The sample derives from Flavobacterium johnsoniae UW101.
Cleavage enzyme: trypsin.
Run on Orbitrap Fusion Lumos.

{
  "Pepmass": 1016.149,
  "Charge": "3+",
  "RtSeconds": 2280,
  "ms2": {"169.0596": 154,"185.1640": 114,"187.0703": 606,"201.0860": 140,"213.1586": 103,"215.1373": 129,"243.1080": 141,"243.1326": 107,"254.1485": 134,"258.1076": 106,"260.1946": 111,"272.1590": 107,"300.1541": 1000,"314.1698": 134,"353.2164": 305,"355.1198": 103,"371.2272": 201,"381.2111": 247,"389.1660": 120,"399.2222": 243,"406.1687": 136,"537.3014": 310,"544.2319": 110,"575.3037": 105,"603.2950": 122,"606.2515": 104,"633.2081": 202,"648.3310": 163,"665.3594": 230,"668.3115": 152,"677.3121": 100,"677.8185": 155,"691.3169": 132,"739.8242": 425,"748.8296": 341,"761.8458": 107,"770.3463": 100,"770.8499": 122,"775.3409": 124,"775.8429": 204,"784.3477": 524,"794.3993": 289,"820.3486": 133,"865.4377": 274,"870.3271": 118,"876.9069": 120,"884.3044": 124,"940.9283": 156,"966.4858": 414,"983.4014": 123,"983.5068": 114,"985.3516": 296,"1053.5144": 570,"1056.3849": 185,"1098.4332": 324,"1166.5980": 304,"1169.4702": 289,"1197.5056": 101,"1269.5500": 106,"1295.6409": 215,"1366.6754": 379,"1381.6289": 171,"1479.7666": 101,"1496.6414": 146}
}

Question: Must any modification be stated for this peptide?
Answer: Yes, specifically carbamidomethylation on C10 and deamidation on N13.

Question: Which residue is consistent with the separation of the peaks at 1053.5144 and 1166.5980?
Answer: Observed 113.0836, residue mass 113.0841, matched to leucine or isoleucine (L/I).

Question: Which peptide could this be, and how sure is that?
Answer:
1. EGLVLTNHHC[Carbamidomethyl]GYN[Deamidated]AIAELSTAEQNYLK - confident

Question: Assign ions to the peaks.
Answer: [(169.06, "b2-H2O"), (185.16, "LV-CO internal"), (187.07, "b2"), (201.09, "AE internal"), (213.16, "LV internal"), (215.14, "LT internal"), (243.11, "QN internal"), (243.13, "EL internal"), (258.11, "EQ internal"), (260.19, "y2"), (272.16, "a3"), (300.15, "b3"), (314.17, "IAE internal"), (355.12, "HC[Carbamidomethyl]G internal"), (371.23, "a4"), (381.21, "b4-H2O"), (389.17, "NHH internal"), (399.22, "b4"), (406.17, "QNY internal"), (537.30, "y4"), (648.33, "y11++"), (665.36, "y5"), (691.32, "b12++"), (739.82, "b13-H2O++"), (748.83, "b13++"), (775.34, "b14-H2O++"), (775.84, "b14-H2O++ isotope"), (784.35, "b14++"), (794.40, "y6"), (865.44, "y7"), (940.93, "b17++"), (966.49, "y8"), (983.51, "b9-H2O"), (1053.51, "y9"), (1166.60, "y10"), (1295.64, "y11"), (1366.68, "y12"), (1381.63, "b12"), (1479.77, "y13"), (1496.64, "b13")]

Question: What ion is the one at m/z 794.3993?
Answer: mz=794.3993; ion=y6; description=the last 6 residues (EQNYLK), charge 1+

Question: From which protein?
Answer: Dipeptidyl-peptidase (Fjoh_0416, A5FMW8), residues 76 to 102.

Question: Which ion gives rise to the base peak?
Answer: The m/z 300.1541 peak is b3, meaning the first 3 residues (EGL), charge 1+.